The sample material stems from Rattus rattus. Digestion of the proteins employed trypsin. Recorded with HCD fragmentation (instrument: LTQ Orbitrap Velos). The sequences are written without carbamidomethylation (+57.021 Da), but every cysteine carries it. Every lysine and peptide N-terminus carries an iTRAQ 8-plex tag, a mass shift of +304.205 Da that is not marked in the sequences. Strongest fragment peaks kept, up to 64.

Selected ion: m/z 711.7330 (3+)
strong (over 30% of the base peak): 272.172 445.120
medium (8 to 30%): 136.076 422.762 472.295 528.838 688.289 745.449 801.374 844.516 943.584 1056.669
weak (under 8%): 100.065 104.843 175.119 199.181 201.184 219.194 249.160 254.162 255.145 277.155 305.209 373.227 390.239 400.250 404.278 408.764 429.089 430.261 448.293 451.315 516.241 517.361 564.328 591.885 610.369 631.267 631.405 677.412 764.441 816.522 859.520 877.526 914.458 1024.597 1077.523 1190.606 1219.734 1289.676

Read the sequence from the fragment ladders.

Precursor (3+) at m/z 711.7330: neutral mass 2132.177 Da.

Take water plus a proton (19.018) as the start and read the y series from the C-terminus:
y1 175.119: +156.101 = R
y2 272.172: +97.053 = P
y4 516.241: +244.069 = maybe D + E, or M(+15.99) + P; order not shown
y5 631.267: +115.026 = D
y6 688.289: +57.022 = G
y7 801.374: +113.085 = L/I
y8 914.458: +113.084 = L/I
y9 1077.523: +163.065 = Y
y10 1190.606: +113.083 = L/I
y11 1289.676: +99.070 = V
How far from the last y ion to MH+? 843.51 = residues left unassigned

b series, read from the N-terminus, starting from a proton (1.007):
b1 404.278: +403.271 = V with the terminal +304.21
b2 517.361: +113.083 = L/I
b3 631.405: +114.044 = N
b4 745.449: +114.044 = N
b5 844.516: +99.067 = V
b6 943.584: +99.068 = V
b7 1056.669: +113.085 = L/I
b8 1219.734: +163.065 = Y

These steps get as far as VLNNVVLYLLGD[244.069 Da]PR, leaving the gaps open. Leu and Ile weigh the same, so both are written L.

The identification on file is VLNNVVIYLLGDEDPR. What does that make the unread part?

The gap of 244.069 is ED, calculated 244.070.
Its calculated mass is 2132.178 Da, and the precursor gives 2132.177.

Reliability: 0.99
Fragment annotation:
136.076: imm. Y
175.119: y1
249.160: int(IY-CO)
254.162: y2-H2O
255.145: y2-NH3
272.172: y2
277.155: int(IY)
305.209: tag ion
390.239: int(IYL)
404.278: b1
516.241: y4
517.361: b2
631.267: y5
631.405: b3
688.289: y6
745.449: b4
801.374: y7
816.522: a5
844.516: b5
914.458: y8
943.584: b6
1056.669: b7
1077.523: y9
1190.606: y10
1219.734: b8
1289.676: y11